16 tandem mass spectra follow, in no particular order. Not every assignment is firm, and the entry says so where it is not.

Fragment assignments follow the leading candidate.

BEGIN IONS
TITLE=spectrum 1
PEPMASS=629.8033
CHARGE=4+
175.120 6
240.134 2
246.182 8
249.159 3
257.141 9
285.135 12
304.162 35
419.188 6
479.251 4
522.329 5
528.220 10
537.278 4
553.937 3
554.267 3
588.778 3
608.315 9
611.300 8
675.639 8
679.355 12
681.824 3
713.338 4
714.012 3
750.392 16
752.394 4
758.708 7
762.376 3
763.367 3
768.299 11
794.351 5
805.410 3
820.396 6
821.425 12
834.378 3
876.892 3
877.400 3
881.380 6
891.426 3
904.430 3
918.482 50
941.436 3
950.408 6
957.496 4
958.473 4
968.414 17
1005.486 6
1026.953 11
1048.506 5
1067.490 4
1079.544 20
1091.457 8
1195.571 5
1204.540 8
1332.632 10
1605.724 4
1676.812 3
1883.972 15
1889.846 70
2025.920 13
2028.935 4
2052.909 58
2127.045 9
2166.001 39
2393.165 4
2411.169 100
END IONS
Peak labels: 175.12 = y1+ +R, 304.16 = y2+ +E, 419.19 = y3+ +N(deam), 762.38 = y6+ +ETL, 750.39 = b6+, 554.27 = b9++ +ELD, 876.89 = b15++, 941.44 = b16++ +E, 1048.51 = b18++ +TL, 1204.54 = b10-H2O+, 877.40 = b15++ isotope
Candidates: {"IQHLEEELDDEQATTETLN(deam)ER at M+2": "20%", "QKYSTASDSVPLVEEEQSAYER": "10%"}

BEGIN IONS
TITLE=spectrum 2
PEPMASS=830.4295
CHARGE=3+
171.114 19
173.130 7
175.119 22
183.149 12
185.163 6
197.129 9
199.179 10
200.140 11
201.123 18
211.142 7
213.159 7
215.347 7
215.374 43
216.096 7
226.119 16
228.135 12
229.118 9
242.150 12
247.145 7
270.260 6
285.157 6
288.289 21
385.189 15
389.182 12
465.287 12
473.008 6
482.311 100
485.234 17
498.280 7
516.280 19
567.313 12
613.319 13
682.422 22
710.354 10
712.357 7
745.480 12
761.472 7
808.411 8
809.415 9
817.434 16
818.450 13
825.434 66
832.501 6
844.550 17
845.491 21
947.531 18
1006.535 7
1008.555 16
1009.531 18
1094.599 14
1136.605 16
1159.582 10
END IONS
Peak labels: 175.12 = y1+ +R, 761.47 = y6+, 832.50 = y7+ +A, 947.53 = y8+ +D, 1094.60 = y9+ +F, 211.14 = b2+ +LP, 809.42 = b8+, 183.15 = a2+
Candidates: {"LPLPMEGAP(ox)LEETFDAFVNILR at M+1": "45%", "LPLPM(ox)EGAPLEETFDAFVNILR at M+1": "35%", "LPLP(ox)MEGAPLEETFDAFVNILR at M+1": "5%"}

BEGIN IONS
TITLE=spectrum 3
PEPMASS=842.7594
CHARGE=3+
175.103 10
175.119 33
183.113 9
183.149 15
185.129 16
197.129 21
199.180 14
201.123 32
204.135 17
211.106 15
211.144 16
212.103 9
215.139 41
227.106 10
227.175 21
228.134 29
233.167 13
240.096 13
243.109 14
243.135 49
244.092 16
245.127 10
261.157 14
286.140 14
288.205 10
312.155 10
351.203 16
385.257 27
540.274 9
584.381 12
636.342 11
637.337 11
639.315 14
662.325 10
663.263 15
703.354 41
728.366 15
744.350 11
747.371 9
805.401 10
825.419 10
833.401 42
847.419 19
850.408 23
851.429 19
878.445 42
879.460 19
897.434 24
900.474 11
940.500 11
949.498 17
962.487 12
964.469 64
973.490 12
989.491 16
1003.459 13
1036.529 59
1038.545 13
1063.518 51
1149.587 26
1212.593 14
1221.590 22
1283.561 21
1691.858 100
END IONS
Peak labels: 175.12 = y1+ +R, 288.21 = y2+ +L, 385.26 = y3+ +P, 703.35 = y6+ +C(cam)GT, 850.41 = y7+ +F, 964.47 = y8+ +N, 1063.52 = y9+ +V, 1221.59 = y11+ +SA, 1691.86 = y15+, 833.40 = b9+, 244.09 = b3-H2O+, 805.40 = a9+
Candidates: {"SSSNLSSGLPPLYSAVNFC(cam)GTPLR at M+2": "90%"}
Modified residues: carbamidomethylation on C19

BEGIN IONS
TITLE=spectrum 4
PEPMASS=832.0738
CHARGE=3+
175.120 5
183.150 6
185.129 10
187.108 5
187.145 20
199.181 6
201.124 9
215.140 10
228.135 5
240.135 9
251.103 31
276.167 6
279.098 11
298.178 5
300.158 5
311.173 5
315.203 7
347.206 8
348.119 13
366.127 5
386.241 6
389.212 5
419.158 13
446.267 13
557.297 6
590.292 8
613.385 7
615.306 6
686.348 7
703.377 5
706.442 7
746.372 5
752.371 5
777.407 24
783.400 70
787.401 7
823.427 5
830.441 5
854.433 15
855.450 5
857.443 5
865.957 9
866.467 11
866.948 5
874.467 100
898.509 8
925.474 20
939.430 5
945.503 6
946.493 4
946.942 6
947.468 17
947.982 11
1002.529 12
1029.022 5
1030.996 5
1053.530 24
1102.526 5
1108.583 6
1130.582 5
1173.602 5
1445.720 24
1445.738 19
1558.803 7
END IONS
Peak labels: 446.27 = y4+, 777.41 = y7+ +PSF, 389.21 = y7++, 874.47 = y8+ +P, 945.50 = y9+ +A, 1173.60 = y12+ +GGN, 215.14 = b2+ +TL, 857.44 = y8-NH3+, 298.18 = b3-H2O+, 787.40 = b7-H2O+, 187.15 = a2+, 300.16 = int. LAD
Candidates: {"TLTLNDFLADESGGNAPPSFPTTK at M+1": "80%", "TLTLNDFLADESGGN(deam)APPSFPTTK": "5%"}

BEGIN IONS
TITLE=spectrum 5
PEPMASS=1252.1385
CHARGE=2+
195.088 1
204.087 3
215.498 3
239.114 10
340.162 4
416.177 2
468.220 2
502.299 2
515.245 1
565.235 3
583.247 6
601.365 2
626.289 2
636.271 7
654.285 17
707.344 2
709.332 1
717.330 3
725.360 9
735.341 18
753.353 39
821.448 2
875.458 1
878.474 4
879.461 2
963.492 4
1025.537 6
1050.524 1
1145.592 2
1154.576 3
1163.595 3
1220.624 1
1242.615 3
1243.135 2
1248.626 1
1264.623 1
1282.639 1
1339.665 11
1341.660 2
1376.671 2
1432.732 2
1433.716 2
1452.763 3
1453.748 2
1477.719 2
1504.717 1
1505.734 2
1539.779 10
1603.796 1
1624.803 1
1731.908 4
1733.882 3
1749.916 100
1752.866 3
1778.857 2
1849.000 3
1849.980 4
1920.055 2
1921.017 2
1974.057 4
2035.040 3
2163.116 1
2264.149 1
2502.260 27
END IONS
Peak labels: 502.30 = y4+, 601.37 = y5+ +V, 821.45 = y7+ +GY, 878.47 = y8+ +G, 1025.54 = y9+ +F, 1154.58 = y10+ +E, 1282.64 = y11+ +Q, 1339.67 = y12+ +G, 1452.76 = y13+ +L, 1539.78 = y14+ +S, 1749.92 = y16+ +PL, 875.46 = y16++, 1849.00 = y17+ +V, 2035.04 = y19+ +DA, 2163.12 = y20+ +Q, 2264.15 = y21+ +T, 239.11 = b2+ +TH, 340.16 = b3+ +T, 468.22 = b4+ +Q, 583.25 = b5+ +D, 654.29 = b6+ +A, 753.35 = b7+ +V, 963.49 = b9+ +PL, 1050.52 = b10+ +S, 1163.60 = b11+ +L, 1220.62 = b12+ +G, 1477.72 = b14+ +QE, 1624.80 = b15+ +F, 1264.62 = y11-H2O+, 1731.91 = y16-H2O+, 565.24 = b5-H2O+, 636.27 = b6-H2O+, 735.34 = b7-H2O+, 1145.59 = b11-H2O+, 626.29 = a6+, 725.36 = a7+, 1242.62 = precursor-H2O++, 1243.14 = precursor-NH3++, 2502.26 = precursor+, 416.18 = int. TQDA
Candidates: {"THTQDAVPLSLGQEFGGYVQQVK at M+1": "99%"}
Modified residues: none

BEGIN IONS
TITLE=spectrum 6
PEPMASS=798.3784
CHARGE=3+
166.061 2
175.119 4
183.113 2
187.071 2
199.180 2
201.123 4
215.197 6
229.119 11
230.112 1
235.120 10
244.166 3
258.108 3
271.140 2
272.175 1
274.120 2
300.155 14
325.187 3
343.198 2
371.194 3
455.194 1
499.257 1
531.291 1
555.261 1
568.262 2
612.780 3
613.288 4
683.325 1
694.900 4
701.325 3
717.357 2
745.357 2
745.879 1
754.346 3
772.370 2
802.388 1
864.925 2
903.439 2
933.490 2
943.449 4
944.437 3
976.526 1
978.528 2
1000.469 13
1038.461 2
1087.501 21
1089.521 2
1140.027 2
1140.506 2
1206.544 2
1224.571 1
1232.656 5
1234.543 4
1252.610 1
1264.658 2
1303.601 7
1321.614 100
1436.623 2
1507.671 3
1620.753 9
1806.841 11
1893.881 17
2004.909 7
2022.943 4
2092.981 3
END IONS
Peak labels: 175.12 = y1+ +R, 531.29 = y4+ +ENI, 717.36 = y6+ +GE, 943.45 = y8+ +PE, 1000.47 = y9+ +G, 1087.50 = y10+ +S, 1224.57 = y11+ +H, 612.78 = y11++, 1321.61 = y12+ +P, 1436.62 = y13+ +D, 1507.67 = y14+ +A, 754.35 = y14++, 1620.75 = y15+ +L, 1806.84 = y16+ +W, 1893.88 = y17+ +S, 2092.98 = y19+ +AQ, 1140.03 = y21++ +DA, 229.12 = b2+ +ID, 300.16 = b3+ +A, 371.19 = b4+ +A, 499.26 = b5+ +Q, 772.37 = b7+ +SW, 1206.54 = y11-H2O+, 1303.60 = y12-H2O+, 2004.91 = y18-NH3+, 1038.46 = y19-NH3++, 568.26 = b6-H2O+, 201.12 = a2+, 343.20 = a4+, 187.07 = int. DA, 235.12 = int. PH, 258.11 = int. DAA, 271.14 = int. AAQ, 274.12 = int. SW
Candidates: {"IDAAQSWLADPHSGPEGEENIR at M+1": "99%"}
Modified residues: none

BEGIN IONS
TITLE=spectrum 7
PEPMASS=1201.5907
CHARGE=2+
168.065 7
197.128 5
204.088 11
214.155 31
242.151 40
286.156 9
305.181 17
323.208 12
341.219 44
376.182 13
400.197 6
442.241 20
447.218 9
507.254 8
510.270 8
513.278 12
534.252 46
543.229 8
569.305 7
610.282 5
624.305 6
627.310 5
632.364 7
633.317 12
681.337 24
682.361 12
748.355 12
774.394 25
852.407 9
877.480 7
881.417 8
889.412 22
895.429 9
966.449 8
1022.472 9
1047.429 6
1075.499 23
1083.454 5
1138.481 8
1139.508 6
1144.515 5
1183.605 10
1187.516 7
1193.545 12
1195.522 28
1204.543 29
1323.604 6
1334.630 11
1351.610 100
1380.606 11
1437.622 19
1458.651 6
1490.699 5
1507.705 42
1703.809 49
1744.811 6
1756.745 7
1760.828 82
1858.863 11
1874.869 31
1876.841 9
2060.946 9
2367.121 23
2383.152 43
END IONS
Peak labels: 305.18 = y3+ +GTK, 442.24 = y4+ +H, 513.28 = y5+ +A, 774.39 = y7+ +NF, 889.41 = y8+ +D, 1075.50 = y9+ +W, 1204.54 = y10+ +E, 1351.61 = y11+ +F, 1507.71 = y13+ +GV, 1703.81 = y15+ +PV, 852.41 = y15++, 1760.83 = y16+ +G, 1874.87 = y17+ +N, 2060.95 = y18+ +W, 242.15 = b2+ +QI, 341.22 = b3+ +V, 1187.52 = y10-NH3+, 1490.70 = y13-NH3+, 1022.47 = y18-NH3++, 323.21 = b3-H2O+, 510.27 = b4-NH3+, 624.31 = b5-NH3+, 681.34 = b6-NH3+, 214.16 = a2+, 197.13 = int. PV, 286.16 = int. VW, 400.20 = int. VWN
Candidates: {"QIVWNGPVGVFEWDNFAHGTK at M+1": "99%"}
Modified residues: none

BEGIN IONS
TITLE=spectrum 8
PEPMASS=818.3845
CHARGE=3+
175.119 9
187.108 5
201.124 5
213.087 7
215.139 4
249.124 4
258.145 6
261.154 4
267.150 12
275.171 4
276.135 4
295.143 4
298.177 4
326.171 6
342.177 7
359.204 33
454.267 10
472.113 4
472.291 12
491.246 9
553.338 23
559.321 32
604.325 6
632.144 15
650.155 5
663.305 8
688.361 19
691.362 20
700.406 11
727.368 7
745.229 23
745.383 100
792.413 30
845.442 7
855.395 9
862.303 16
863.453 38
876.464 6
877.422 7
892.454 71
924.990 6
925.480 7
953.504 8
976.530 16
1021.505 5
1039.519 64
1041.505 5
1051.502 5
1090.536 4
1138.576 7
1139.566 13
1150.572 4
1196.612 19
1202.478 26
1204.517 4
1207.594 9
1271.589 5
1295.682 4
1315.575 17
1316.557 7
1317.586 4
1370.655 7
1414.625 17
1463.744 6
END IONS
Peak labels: 175.12 = y1+ +R, 359.20 = y3+ +PS, 472.29 = y4+ +L, 559.32 = y5+ +S, 688.36 = y6+ +E, 745.38 = y7+ +G, 892.45 = y8+ +F, 1039.52 = y9+ +F, 1138.58 = y10+ +V, 1463.74 = y13+ +PDI, 650.16 = b6+, 862.30 = b8+ +LV, 1202.48 = b11+ +KPD, 1315.58 = b12+ +I, 1414.63 = b13+ +V, 342.18 = y3-NH3+, 727.37 = y7-H2O+, 1021.51 = y9-H2O+, 632.14 = b6-H2O+, 745.23 = b7-H2O+, 201.12 = int. SL, 213.09 = int. PD, 258.15 = int. GSL, 267.15 = int. FF-CO, 295.14 = int. FF, 298.18 = int. SLP, 326.17 = int. PDI, 454.27 = int. KPDI
Candidates: {"C(pyrocam)DSC(cam)GSLVKPDIVFFGESLPSR": "70%"}

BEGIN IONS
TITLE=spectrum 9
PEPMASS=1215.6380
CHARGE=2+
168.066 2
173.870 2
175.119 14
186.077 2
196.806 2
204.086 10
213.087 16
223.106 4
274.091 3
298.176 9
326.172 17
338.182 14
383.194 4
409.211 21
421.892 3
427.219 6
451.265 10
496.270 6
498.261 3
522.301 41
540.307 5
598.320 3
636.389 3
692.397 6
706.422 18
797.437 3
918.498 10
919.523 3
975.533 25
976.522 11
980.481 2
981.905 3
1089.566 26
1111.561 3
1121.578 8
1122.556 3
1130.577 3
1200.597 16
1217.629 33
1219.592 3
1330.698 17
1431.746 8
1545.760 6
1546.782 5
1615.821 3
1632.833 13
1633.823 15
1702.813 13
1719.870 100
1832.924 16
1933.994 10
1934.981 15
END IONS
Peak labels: 175.12 = y1+ +R, 338.18 = y2+ +Y, 451.27 = y3+ +L, 522.30 = y4+ +A, 706.42 = y6+ +AI, 918.50 = y8+ +PD, 975.53 = y9+ +G, 1089.57 = y10+ +N, 1217.63 = y11+ +Q, 1330.70 = y12+ +I, 1431.75 = y13+ +T, 1632.83 = y15+ +SN, 1719.87 = y16+ +S, 1832.92 = y17+ +I, 1933.99 = y18+ +T, 383.19 = b4+, 496.27 = b5+ +I, 797.44 = b8+ +TIS, 1200.60 = y11-NH3+, 1615.82 = y15-NH3+, 1702.81 = y16-NH3+, 1121.58 = y21-NH3++, 692.40 = b7-H2O+, 213.09 = int. PD, 326.17 = int. PDI, 427.22 = int. PDIT, 1633.82 = y15+ isotope
Candidates: {"VAPDITISSNTIQNGPDAIALYR at M+1": "99%"}
Modified residues: none

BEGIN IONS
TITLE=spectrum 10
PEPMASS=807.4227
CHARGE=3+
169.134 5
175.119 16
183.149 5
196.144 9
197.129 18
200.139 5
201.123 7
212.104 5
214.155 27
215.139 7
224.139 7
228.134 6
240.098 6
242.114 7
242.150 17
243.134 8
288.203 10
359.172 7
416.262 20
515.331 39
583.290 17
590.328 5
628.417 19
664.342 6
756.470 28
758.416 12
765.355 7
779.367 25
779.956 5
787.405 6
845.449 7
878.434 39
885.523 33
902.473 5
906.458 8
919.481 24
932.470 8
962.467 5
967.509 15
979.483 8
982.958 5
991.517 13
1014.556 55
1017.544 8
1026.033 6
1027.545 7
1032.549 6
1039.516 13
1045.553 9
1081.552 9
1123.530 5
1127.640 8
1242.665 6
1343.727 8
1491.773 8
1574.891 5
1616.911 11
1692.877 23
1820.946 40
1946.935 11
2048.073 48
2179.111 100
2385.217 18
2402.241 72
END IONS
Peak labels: no ion series assigned
Candidates: not identified

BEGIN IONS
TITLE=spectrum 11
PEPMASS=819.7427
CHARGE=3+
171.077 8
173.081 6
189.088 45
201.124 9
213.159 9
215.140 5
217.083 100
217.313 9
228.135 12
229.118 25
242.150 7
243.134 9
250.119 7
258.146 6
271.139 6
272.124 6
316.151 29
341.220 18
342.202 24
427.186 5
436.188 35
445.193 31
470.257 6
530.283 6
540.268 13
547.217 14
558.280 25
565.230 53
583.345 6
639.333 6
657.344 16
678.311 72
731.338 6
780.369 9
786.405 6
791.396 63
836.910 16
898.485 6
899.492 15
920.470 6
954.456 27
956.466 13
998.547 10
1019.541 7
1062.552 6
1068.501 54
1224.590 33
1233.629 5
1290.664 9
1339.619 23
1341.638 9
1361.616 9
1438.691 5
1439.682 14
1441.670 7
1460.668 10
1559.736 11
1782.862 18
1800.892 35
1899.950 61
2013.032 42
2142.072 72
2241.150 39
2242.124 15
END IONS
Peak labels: 436.19 = y3+ +C(cam)EK, 565.23 = y4+ +E, 678.31 = y5+ +I, 791.40 = y6+ +L, 954.46 = y7+ +Y, 1068.50 = y8+ +N, 1224.59 = y10+ +GV, 1361.62 = y11+ +D(na), 1460.67 = y12+ +V, 1559.74 = y13+ +V, 780.37 = y13++, 836.91 = y14++ +L, 1800.89 = y15+ +Q, 1899.95 = y16+ +V, 2013.03 = y17+ +L, 2142.07 = y18+ +E, 2241.15 = y19+ +V, 217.08 = b2+ +SE, 316.15 = b3+ +V, 445.19 = b4+ +E, 558.28 = b5+ +L, 657.34 = b6+ +V, 898.49 = b8+ +QL, 1233.63 = b11+ +VVD(na), 1290.66 = b12+ +G, 258.15 = y2-H2O+, 547.22 = y4-H2O+, 1782.86 = y15-H2O+, 1062.55 = y18-H2O++, 427.19 = b4-H2O+, 540.27 = b5-H2O+, 639.33 = b6-H2O+, 189.09 = a2+, 530.28 = a5+, 201.12 = int. EV-CO, 213.16 = int. LV, 215.14 = int. EL-CO, 228.14 = int. VQ, 229.12 = int. EV, 242.15 = int. QL, 243.13 = int. EL, 271.14 = int. GVN, 341.22 = int. LVQ, 342.20 = int. VEL, 470.26 = int. ELVQ
Candidates: {"SEVELVQLVVDGVNYLIEC(cam)EK with a sodium ion in place of a proton (+21.982 Da); the site is not settled": "90%"}

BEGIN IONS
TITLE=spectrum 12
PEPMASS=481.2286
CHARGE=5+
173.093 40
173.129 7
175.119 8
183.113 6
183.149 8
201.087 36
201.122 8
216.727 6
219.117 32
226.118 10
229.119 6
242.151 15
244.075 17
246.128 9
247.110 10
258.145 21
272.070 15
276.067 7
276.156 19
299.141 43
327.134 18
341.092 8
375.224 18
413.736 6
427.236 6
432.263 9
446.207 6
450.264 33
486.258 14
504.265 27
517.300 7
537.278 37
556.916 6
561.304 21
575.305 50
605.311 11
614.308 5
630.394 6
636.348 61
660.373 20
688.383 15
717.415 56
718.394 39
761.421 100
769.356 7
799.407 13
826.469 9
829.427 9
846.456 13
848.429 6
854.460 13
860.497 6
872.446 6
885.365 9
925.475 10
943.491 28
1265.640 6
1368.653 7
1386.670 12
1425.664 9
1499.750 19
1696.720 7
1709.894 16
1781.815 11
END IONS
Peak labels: 276.16 = y2+ +EK, 375.22 = y3+ +V, 504.27 = y4+ +E, 575.31 = y5+ +A, 688.38 = y6+ +I, 1386.67 = y11+, 1499.75 = y12+ +L, 1709.89 = y14+ +PL, 258.15 = y2-H2O+, 486.26 = y4-H2O+, 1368.65 = y11-H2O+, 272.07 = b2-H2O+, 885.37 = b7-H2O+, 1696.72 = b13-H2O+
Candidates: {"EC(cam)C(cam)DKPLLEK(cam)SHC(cam)IAEVEK": "35%", "EC(cam)C(cam)DKPLLEKSH(cam)C(cam)IAEVEK": "30%", "EC(cam)C(cam)DKPLLE(cam)KSHC(cam)IAEVEK": "10%"}

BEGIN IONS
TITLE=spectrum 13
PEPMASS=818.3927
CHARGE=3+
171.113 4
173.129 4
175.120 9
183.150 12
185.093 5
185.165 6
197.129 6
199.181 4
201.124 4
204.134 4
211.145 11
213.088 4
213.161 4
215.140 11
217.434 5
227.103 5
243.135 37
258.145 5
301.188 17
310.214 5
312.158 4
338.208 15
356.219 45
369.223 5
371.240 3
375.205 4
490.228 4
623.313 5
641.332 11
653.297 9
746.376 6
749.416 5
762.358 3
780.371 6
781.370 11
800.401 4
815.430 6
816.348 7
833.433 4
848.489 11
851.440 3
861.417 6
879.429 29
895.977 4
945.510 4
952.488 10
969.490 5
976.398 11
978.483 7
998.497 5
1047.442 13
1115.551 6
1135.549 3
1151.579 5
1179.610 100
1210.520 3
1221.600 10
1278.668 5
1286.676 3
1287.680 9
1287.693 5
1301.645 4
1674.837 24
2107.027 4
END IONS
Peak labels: 175.12 = y1+ +R, 371.24 = y3+ +VP, 815.43 = y7+, 952.49 = y8+ +H, 1115.55 = y9+ +Y, 1301.65 = y10+ +W, 1674.84 = y13+ +PIY
Candidates: {"SGTTC(cam)TGLPIYWYHSIEDVPR at M+1": "85%"}
Modified residues: carbamidomethylation on C5

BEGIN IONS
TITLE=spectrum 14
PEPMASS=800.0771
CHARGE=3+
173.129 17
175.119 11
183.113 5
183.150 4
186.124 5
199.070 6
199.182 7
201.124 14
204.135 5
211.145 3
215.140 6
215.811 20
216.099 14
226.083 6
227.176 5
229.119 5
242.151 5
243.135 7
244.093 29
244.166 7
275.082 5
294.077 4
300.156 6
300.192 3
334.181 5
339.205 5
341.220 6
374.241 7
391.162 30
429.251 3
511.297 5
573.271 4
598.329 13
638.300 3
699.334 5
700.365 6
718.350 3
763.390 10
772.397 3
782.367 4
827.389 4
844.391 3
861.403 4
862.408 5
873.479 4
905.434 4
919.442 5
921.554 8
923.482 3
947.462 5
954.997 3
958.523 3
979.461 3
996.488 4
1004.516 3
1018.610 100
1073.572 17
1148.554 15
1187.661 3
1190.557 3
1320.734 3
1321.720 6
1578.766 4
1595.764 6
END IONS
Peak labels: 204.14 = y2+ +GK, 374.24 = y4+ +GI, 511.30 = y5+ +H, 598.33 = y6+ +S, 921.55 = y9+ +PLI, 1018.61 = y10+ +P, 1320.73 = y13+ +SSQ, 1595.76 = y15+ +N(deam)C(cam), 955.00 = y18++ +SLI, 244.09 = b2+ +NE, 391.16 = b3+ +F, 186.12 = y2-H2O+, 300.19 = y3-NH3+, 1578.77 = y15-NH3+, 226.08 = b2-H2O+, 216.10 = a2+, 173.13 = int. SL-CO, 183.11 = int. SL-H2O, 183.15 = int. PL-CO, 199.18 = int. LI-CO, 201.12 = int. SL, 211.15 = int. PL, 227.18 = int. LI, 229.12 = int. IN(deam)
Candidates: {"NEFVSLIN(deam)C(cam)SSQPPLISHGIGK": "70%", "NEFVSLINC(cam)SSQ(deam)PPLISHGIGK": "25%"}

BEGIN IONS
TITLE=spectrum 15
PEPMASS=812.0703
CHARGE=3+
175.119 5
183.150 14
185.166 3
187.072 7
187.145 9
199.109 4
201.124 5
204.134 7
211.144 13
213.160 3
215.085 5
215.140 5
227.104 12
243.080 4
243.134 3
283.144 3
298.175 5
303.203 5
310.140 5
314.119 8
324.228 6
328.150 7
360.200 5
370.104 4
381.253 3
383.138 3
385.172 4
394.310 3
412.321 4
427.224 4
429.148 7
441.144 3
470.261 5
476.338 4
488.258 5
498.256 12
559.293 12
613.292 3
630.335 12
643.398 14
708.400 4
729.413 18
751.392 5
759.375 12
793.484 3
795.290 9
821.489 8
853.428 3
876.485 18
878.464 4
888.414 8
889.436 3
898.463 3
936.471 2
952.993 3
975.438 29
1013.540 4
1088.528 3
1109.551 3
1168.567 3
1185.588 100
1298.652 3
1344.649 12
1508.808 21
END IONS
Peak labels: 175.12 = y1+ +R, 360.20 = y3+ +NA, 488.26 = y4+ +Q, 559.29 = y5+ +A, 630.34 = y6+ +A, 759.38 = y7+ +E, 888.41 = y8+ +E, 975.44 = y9+ +S, 1088.53 = y10+ +I, 1185.59 = y11+ +P, 1298.65 = y12+ +L, 1508.81 = y14+ +PL, 243.08 = b2+ +C(pyrocam)V, 314.12 = b3+ +A, 429.15 = b4+ +D, 1168.57 = y11-NH3+, 795.29 = b8-H2O+, 215.09 = a2+, 183.15 = int. LP-CO, 187.07 = int. AD, 199.11 = int. PE-CO, 201.12 = int. IS, 211.14 = int. LP, 227.10 = int. PE, 298.18 = int. PIS, 310.14 = int. PET-H2O, 324.23 = int. LPL, 328.15 = int. PET, 381.25 = int. GLPL, 385.17 = int. PETG, 498.26 = int. PETGL
Candidates: {"C(pyrocam)VADPETGLPLLPISEEAAQNAR": "75%"}

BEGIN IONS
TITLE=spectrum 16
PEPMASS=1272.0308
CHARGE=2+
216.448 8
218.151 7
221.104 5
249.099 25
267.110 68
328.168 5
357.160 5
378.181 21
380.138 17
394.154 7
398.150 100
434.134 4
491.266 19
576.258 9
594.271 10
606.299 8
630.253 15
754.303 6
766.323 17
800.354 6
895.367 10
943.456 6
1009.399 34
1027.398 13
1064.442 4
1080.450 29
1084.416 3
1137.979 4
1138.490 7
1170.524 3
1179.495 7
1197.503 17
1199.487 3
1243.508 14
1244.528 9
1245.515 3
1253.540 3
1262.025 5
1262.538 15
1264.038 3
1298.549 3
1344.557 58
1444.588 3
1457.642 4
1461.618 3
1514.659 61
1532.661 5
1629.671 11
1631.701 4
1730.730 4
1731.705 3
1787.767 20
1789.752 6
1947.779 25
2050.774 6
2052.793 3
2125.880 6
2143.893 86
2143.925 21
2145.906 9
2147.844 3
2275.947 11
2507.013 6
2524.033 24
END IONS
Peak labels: 218.15 = y2+ +AK, 378.18 = y3+ +C(cam), 491.27 = y4+ +L, 606.30 = y5+ +D, 766.32 = y6+ +C(cam), 895.37 = y7+ +E, 1009.40 = y8+ +N, 1080.45 = y9+ +A, 1243.51 = y10+ +Y, 1344.56 = y11+ +T, 1457.64 = y12+ +I, 1514.66 = y13+ +G, 1629.67 = y14+ +D, 1730.73 = y15+ +T, 1787.77 = y16+ +G, 1947.78 = y17+ +C(cam), 2143.93 = y19+ +PV, 1137.98 = y20++ +M, 267.11 = b2+ +EH, 398.15 = b3+ +M, 594.27 = b5+ +PV, 754.30 = b6+ +C(cam), 1027.40 = b9+ +GTD, 1084.42 = b10+ +G, 1197.50 = b11+ +I, 1298.55 = b12+ +T, 1461.62 = b13+ +Y, 1532.66 = b14+ +A, 2050.77 = b18+, 2125.88 = y19-H2O+, 249.10 = b2-H2O+, 380.14 = b3-H2O+, 576.26 = b5-H2O+, 1179.50 = b11-H2O+, 1262.03 = precursor-H2O++, 328.17 = int. MPV, 357.16 = int. PVC(cam), 434.13 = int. C(cam)GTD, 630.25 = int. PVC(cam)GTD, 1138.49 = y20++ isotope
Candidates: {"EHMPVC(cam)GTDGITYANEC(cam)DLC(cam)AK at M+2": "99%"}
Modified residues: carbamidomethylation on C6, carbamidomethylation on C17 and carbamidomethylation on C20

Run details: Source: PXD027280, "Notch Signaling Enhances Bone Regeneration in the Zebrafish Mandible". This sample is of Danio rerio origin. The study asks how Notch signaling affects bone regeneration after mandibular injury in zebrafish, using pharmacological Notch inhibition and conditional transgenic Notch stimulation. Proteomics of the regenerating mandible tissue was used to examine how Notch shapes the metabolic landscape of the callus. Proteins were digested with trypsin. The mass spectrometer was Q Exactive HF. Note that fragments of known charge are reported as if singly charged.